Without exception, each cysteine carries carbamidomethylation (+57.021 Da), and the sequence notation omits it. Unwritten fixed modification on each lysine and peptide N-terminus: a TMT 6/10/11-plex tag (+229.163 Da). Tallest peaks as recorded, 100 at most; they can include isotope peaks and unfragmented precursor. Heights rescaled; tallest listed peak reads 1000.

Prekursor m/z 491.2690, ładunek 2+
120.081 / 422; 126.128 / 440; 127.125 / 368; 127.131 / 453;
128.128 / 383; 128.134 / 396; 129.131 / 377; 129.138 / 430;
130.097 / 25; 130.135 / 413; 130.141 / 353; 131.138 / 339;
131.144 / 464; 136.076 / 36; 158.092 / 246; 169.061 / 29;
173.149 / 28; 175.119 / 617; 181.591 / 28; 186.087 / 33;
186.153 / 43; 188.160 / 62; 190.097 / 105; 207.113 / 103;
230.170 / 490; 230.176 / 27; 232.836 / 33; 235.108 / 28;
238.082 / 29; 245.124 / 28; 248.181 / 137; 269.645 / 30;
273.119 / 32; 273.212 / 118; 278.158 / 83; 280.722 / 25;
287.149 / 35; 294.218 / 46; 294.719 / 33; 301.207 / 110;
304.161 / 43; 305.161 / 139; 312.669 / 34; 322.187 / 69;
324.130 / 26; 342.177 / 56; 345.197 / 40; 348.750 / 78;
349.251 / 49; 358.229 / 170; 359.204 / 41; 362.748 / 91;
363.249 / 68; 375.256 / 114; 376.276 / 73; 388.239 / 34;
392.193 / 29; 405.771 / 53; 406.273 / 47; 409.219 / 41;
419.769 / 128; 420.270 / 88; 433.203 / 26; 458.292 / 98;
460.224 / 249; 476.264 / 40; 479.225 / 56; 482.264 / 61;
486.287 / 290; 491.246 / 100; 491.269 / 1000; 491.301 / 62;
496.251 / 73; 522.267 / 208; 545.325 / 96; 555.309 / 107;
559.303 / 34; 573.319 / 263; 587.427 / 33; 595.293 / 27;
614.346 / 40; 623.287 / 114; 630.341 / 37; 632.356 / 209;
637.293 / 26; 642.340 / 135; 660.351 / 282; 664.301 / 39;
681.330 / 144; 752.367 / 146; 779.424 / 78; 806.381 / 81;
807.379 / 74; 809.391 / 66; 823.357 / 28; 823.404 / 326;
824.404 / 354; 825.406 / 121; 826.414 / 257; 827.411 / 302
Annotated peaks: y1 +R (175.119); y2 +F (322.187); y3 +S (409.219); y4 +S (496.251); y6 +GQ (681.330); b1 +A (301.207); b2 +G (358.229); b3 +Q (486.287); b4 +S (573.319); b5 +S (660.351); y1-NH3 (158.092); y2-NH3 (305.161); y3-NH3 (392.193); y4-NH3 (479.225); y6-NH3 (664.301); b4-H2O (555.309); b5-H2O (642.340); a1 (273.212); a3 (458.292); a4 (545.325); a5 (632.356); p-H2O 2+ (482.264); p 2+ (491.269); internal GQS (273.119); F immonium (120.081); whole tag (230.170); reporter (126.128); reporter (127.125); reporter (127.131); reporter (128.128); reporter (128.134); reporter (129.131); reporter (129.138); reporter (130.135); reporter (130.141); reporter (131.138); reporter (131.144)
Peptide: AGQSSFR
Estimated confidence: secure
Mods: only the fixed ones
Molecular formula: C39[13C]4H69N12[15N]O13
Precursor error: -0.8 ppm
Explained intensity: 66%
Bond coverage: 6 of 6
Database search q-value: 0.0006

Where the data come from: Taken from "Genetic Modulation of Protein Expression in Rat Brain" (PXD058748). The sample was taken from Rattus norvegicus. Experimental condition: material: whole brain. The protease here was trypsin. Fragmentation was carried out by HCD, with Orbitrap Fusion as the instrument.